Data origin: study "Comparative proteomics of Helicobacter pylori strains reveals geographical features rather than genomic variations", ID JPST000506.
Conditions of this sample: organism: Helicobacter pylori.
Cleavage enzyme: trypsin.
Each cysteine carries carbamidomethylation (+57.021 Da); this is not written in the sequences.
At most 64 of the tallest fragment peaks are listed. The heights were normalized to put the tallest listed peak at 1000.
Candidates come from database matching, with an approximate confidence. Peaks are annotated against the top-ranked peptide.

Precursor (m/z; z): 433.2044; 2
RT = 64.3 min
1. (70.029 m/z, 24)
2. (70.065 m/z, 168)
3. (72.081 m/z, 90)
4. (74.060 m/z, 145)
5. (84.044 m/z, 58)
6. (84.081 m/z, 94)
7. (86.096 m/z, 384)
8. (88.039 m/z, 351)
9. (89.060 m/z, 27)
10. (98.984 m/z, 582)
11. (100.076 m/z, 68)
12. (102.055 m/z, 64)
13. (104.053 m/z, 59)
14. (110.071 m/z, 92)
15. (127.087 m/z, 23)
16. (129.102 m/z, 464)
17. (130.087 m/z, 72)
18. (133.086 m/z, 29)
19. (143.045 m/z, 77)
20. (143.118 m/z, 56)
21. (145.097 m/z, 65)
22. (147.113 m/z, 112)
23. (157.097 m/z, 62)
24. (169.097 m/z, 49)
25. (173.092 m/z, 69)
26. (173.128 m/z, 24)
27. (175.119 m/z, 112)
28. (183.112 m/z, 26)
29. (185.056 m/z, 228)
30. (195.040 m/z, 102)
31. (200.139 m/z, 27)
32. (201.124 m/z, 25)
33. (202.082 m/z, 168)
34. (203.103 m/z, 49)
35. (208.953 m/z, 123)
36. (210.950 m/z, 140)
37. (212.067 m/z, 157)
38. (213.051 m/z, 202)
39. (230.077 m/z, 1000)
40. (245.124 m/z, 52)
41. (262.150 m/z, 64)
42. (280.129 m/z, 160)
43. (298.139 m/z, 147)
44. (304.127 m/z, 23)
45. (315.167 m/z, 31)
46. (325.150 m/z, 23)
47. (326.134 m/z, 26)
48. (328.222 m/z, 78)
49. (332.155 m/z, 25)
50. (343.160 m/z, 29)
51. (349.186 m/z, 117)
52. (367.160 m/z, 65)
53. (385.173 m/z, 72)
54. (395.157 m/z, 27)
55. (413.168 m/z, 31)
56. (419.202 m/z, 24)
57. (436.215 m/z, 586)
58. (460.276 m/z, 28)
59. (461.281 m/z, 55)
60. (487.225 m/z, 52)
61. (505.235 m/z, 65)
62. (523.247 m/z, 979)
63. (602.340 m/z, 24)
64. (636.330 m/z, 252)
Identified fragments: 86.096 imm L/I | 88.039 a1 | 173.128 internal-LS-CO | 175.119 y1 | 183.112 internal-LS-H2O | 201.124 internal-LS | 202.082 a2 | 212.067 b2-H2O | 213.051 b2-NH3 | 230.077 b2 | 245.124 y2-NH3 | 262.150 y2 | 315.167 a3 | 325.150 b3-H2O | 326.134 b3-NH3 | 332.155 y3-NH3 | 343.160 b3 | 349.186 y3 | 413.168 b4-NH3 | 436.215 y4 | 505.235 y5-H2O | 523.247 y5 | 636.330 y6
Candidate sequences:
1. DNLSSSSR - 0.99
Modified residues: none | Molecular formula: C32H56N12O16 | Calculated monoisotopic mass: 864.3937 Da | Mass error: +0.6 ppm | Cleavages seen: 6 of 7 | Neutral mass: 864.394 Da | Order not fixed by the main ion series: D1-N2